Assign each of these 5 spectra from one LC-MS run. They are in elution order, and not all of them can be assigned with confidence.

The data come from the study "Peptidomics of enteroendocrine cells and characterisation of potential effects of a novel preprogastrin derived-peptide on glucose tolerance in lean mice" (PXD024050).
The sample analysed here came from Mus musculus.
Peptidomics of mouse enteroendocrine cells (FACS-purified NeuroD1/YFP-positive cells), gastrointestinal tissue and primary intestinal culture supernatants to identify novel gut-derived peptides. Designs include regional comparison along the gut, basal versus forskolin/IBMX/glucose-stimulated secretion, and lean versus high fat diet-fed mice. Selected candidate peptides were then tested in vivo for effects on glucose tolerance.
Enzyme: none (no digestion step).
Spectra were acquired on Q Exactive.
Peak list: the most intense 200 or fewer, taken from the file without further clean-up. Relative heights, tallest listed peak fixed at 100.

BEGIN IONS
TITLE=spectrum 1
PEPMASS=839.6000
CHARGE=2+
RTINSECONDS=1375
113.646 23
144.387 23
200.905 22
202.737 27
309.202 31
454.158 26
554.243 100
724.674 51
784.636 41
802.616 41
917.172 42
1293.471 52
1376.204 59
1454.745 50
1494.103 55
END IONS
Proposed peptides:
- LALLLLVRKKRKVK [35%]
Matched peaks: none made

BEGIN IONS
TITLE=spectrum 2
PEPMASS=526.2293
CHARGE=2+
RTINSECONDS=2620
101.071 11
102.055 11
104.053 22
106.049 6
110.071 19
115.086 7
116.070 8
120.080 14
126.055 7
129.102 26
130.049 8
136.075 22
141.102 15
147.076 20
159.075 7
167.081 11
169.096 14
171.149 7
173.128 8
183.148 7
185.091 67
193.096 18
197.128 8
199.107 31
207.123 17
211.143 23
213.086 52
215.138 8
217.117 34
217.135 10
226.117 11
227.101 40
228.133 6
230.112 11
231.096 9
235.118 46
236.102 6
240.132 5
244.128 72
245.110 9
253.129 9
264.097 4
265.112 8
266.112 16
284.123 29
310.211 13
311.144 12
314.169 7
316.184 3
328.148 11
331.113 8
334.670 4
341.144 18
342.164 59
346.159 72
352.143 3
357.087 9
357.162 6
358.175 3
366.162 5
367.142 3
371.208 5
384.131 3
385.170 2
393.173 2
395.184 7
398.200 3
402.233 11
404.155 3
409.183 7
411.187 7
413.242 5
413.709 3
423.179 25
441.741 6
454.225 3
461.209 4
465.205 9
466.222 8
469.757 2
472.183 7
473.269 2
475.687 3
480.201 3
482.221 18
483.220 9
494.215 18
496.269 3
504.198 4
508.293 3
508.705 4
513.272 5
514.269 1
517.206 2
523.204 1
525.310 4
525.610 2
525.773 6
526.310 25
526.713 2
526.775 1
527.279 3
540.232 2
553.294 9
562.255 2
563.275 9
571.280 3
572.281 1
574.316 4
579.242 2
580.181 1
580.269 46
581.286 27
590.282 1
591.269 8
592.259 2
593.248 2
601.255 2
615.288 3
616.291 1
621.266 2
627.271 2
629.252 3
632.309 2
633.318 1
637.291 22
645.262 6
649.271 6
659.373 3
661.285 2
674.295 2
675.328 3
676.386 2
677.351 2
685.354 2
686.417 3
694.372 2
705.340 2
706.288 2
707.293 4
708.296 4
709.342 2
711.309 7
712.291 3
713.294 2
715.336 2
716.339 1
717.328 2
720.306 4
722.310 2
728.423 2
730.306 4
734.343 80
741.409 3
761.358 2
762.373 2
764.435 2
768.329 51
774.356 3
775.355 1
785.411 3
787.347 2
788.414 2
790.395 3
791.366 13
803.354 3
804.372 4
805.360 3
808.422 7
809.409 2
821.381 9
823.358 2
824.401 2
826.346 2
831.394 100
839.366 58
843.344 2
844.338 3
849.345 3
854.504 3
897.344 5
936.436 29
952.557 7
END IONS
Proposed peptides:
- DPAGMPHPET [98%]
Modified residues: none
Calculated monoisotopic mass: 1050.4440 Da
Precursor error: +0.0 ppm
Matched peaks: [(346.16, "y3"), (185.09, "a2"), (839.37, "y8"), (213.09, "b2"), (768.33, "y7"), (580.27, "y5"), (284.12, "b3"), (423.18, "internal GMPH"), (104.05, "Imm-M"), (110.07, "Imm-H"), (341.14, "b4"), (266.11, "b3-H2O"), (328.15, "y3-H2O"), (226.12, "internal PAG"), (102.06, "y1-H2O"), (465.21, "y4-H2O"), (231.10, "y2-H2O"), (591.27, "internal PAGMPH"), (711.31, "y6"), (472.18, "b5"), (461.21, "internal PHPE"), (393.17, "b8-H2O^2"), (562.26, "y5-H2O"), (706.29, "b7")]

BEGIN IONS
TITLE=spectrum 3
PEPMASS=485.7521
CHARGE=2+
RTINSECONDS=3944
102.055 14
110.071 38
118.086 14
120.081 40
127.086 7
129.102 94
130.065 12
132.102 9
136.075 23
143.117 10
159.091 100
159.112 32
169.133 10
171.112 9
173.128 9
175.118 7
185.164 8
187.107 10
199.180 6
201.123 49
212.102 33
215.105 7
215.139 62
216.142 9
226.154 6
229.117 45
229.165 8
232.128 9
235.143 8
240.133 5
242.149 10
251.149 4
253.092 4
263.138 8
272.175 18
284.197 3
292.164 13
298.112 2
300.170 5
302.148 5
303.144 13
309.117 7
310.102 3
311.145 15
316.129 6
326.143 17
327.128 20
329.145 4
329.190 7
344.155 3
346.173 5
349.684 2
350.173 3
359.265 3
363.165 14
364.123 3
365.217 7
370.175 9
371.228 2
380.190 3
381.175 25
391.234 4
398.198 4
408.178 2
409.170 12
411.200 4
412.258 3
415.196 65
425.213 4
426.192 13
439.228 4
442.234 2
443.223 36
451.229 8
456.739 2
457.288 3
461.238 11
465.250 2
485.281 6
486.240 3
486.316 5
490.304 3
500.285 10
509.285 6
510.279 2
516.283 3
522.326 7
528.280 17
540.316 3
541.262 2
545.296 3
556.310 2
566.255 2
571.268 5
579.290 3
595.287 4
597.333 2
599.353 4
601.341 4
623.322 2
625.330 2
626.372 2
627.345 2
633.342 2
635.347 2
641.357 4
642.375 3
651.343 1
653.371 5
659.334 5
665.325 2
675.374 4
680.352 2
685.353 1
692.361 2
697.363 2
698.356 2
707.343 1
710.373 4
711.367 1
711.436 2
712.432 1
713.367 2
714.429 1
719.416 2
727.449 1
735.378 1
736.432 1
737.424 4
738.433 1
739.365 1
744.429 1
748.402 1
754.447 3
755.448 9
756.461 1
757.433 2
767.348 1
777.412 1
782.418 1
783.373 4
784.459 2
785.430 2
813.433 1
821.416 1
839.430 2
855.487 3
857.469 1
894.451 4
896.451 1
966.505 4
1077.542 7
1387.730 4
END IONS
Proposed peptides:
- VEWIPNNV [98%]
Modified residues: none
Calculated monoisotopic mass: 969.4920 Da
Precursor error: -2.4 ppm
Matched peaks: [(159.09, "Imm-W"), (415.20, "b3"), (201.12, "a2"), (229.12, "b2"), (443.22, "y4"), (326.14, "internal PNN"), (528.28, "b4"), (118.09, "y1"), (102.06, "Imm-E"), (426.19, "y4-NH3"), (500.29, "a4"), (232.13, "y2"), (346.17, "y3"), (425.21, "y4-H2O"), (329.15, "y3-NH3"), (439.23, "internal IPNN"), (625.33, "b5"), (556.31, "y5"), (597.33, "a5")]

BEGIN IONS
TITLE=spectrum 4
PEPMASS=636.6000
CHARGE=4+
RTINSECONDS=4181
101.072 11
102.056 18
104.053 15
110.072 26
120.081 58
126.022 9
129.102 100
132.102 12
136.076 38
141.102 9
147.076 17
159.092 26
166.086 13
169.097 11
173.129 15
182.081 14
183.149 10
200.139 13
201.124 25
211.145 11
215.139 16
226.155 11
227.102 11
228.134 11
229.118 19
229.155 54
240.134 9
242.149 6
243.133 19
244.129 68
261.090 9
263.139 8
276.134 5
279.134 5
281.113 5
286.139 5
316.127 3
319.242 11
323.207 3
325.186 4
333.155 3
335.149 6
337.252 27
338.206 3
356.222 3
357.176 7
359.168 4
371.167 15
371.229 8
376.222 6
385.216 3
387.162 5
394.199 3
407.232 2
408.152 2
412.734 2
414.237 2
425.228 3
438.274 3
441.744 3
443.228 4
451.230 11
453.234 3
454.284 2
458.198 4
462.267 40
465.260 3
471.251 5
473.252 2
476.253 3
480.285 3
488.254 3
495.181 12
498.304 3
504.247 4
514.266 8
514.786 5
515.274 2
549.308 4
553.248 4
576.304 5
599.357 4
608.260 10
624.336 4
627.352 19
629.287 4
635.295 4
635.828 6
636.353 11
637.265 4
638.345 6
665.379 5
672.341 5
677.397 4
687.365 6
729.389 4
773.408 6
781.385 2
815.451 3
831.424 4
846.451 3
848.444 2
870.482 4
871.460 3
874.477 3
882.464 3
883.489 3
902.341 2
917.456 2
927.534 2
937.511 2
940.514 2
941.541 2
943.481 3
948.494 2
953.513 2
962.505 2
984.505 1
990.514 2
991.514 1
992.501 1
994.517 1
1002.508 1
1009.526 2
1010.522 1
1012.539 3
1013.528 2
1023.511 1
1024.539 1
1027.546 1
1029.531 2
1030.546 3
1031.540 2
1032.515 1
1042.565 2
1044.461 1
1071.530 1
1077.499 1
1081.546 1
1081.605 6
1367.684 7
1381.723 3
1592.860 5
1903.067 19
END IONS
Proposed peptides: unknown

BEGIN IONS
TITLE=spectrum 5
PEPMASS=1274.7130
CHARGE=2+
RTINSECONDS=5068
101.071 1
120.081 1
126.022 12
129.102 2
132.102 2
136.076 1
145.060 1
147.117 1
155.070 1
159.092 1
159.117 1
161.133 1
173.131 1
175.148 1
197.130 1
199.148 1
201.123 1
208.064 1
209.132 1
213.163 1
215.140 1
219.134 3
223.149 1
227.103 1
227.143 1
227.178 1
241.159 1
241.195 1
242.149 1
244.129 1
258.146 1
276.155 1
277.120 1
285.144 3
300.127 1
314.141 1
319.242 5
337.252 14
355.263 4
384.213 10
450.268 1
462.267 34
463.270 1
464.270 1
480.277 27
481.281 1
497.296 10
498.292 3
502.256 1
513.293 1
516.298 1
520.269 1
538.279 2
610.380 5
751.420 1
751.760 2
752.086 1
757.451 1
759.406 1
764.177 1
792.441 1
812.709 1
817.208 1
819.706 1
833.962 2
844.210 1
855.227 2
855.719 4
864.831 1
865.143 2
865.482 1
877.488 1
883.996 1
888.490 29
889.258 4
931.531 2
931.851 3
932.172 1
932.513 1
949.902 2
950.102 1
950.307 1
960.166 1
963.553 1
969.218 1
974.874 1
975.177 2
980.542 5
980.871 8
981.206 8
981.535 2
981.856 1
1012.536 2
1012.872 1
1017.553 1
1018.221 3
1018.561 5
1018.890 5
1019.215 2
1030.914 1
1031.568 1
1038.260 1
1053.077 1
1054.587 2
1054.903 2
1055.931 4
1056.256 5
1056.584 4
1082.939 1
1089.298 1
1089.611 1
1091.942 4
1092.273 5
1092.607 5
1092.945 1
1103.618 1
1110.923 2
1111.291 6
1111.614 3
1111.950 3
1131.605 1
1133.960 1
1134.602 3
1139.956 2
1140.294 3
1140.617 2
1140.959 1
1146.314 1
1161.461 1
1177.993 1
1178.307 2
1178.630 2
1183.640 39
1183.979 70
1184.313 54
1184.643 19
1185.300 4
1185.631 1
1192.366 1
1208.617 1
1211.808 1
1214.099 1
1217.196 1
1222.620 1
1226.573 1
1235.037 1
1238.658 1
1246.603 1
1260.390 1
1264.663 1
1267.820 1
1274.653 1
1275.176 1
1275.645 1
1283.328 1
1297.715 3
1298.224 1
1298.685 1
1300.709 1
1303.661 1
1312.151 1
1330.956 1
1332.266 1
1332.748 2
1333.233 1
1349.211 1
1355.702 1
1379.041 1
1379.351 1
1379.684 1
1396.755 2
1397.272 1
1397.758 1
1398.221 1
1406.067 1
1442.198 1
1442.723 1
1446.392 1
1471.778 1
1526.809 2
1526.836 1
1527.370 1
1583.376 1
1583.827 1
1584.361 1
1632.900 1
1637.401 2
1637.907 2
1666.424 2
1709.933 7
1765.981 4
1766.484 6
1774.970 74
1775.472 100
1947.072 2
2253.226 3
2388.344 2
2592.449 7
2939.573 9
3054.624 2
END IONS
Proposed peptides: no confident match